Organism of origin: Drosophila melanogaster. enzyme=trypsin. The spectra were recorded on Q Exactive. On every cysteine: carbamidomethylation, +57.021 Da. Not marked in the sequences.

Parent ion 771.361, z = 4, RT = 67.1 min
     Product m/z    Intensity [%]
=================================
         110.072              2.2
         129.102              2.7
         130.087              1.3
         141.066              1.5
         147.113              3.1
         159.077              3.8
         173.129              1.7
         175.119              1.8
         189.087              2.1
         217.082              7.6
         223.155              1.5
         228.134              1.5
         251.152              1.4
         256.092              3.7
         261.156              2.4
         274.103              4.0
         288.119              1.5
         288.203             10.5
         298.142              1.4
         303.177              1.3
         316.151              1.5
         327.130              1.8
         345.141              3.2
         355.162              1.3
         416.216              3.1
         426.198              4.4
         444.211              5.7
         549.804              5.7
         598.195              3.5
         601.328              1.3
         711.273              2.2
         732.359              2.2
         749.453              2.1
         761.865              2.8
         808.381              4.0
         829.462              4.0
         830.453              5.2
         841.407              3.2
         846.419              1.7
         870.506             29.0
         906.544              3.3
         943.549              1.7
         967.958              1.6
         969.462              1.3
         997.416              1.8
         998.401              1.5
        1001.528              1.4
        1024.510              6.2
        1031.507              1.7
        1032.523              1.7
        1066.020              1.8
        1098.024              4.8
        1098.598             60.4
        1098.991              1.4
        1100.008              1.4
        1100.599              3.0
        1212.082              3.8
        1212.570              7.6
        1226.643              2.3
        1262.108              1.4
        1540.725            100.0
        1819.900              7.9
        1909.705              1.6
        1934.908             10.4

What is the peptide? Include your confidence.
ASDADTVDLM[Oxidation]IDQEVFDRDKELQEQR (prob. 0.99)

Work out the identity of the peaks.
y1 175.119
y2 303.177
y9(2+) 601.328
y11(2+) 732.359
y13(2+) 846.419
y14 1819.900
y15 1934.908
y15(2+) 967.958
y16(2+) 1024.510
y17(2+) 1098.024
y19(2+) 1212.082
y19(3+) 808.381
y20(3+) 841.407
b2 159.077
b3 274.103
b4 345.141
y17-CH4SO(2+) 1066.020
b2-H2O 141.066
b3-H2O 256.092
b4-H2O 327.130
Looks chimeric with: SEVGAPMPGTVIDIR, 2+, precursor 771.41. Ions: b2 217.082, y2 288.203, b3 316.151, b5 444.211, y8 870.506, y10 1098.598